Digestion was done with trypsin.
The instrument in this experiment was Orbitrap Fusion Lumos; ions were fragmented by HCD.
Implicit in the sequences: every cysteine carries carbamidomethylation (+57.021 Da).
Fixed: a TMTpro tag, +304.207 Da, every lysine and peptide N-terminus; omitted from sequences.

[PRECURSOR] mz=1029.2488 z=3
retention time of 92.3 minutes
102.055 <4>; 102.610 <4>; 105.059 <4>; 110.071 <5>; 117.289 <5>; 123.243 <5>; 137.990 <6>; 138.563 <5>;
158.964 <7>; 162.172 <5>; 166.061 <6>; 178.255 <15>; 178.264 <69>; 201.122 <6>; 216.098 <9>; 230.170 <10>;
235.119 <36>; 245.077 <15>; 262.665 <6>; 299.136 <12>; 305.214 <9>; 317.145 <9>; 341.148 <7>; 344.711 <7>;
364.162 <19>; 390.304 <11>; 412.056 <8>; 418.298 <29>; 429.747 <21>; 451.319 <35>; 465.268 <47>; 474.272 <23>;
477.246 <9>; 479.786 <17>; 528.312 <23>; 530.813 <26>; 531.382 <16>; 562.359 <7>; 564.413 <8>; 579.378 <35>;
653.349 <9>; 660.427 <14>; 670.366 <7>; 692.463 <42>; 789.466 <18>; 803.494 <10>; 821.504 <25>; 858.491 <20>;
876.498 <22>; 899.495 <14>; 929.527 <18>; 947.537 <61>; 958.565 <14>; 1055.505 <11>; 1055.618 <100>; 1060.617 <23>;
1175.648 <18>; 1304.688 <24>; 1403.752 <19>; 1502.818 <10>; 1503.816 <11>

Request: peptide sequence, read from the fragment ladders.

The precursor has m/z 1029.2488 and charge 3+, which gives a neutral mass of 3084.725 Da.

For the y series, read from the C-terminus and start from water plus a proton (19.018):
y1 451.319: +432.301 = K(+304.21)
y2 579.378: +128.059 = Q
y3 692.463: +113.085 = L/I
y4 821.504: +129.041 = E
y5 958.565: +137.061 = H
y6 1055.618: +97.053 = P
Interval from the last y ion to the full peptide (MH+): 2030.11 = residues not identified by this step

b ladder from the N-terminus, baseline proton = 1.007:
b1 418.298: +417.291 = L/I with the terminal +304.21
b2 531.382: +113.084 = L/I
b3 660.427: +129.045 = E
b4 789.466: +129.039 = E
b5 876.498: +87.032 = S
b6 947.537: +71.039 = A
b7 1060.617: +113.080 = L/I
b8 1175.648: +115.031 = D
b9 1304.688: +129.040 = E
b10 1403.752: +99.064 = V
b11 1502.818: +99.066 = V

Joining the ladders at b 1502.818 and y 1055.618: 528.30 = residues not identified by this step

From these steps alone: LLEESALDEVV[528.30]PHELQK. Read L as L or I.

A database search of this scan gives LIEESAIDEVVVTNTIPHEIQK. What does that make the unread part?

- VTNTI: calculated 528.291, observed 528.30
The whole peptide comes to 3084.720 Da, against 3084.725 measured.

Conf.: 99%
Explained peaks: y1 at 451.319; y2 at 579.378; y3 at 692.463; y4 at 821.504; y5 at 958.565; y5++ at 479.786; y6 at 1055.618; y6++ at 528.312; b1 at 418.298; b2 at 531.382; b3 at 660.427; b4 at 789.466; b5 at 876.498; b6 at 947.537; b7 at 1060.617; b8 at 1175.648; b9 at 1304.688; b10 at 1403.752; b11 at 1502.818; y4-H2O at 803.494; b5-H2O at 858.491; b6-H2O at 929.527; a1 at 390.304; internal-VT at 201.122; internal-TN at 216.098; internal-PH at 235.119; internal-DE at 245.077; internal-TNT-H2O at 299.136; internal-TNT at 317.145; internal-PHE at 364.162; internal-IPHE at 477.246; E immonium at 102.055; H immonium at 110.071; whole tag at 305.214; b11 isotope at 1503.816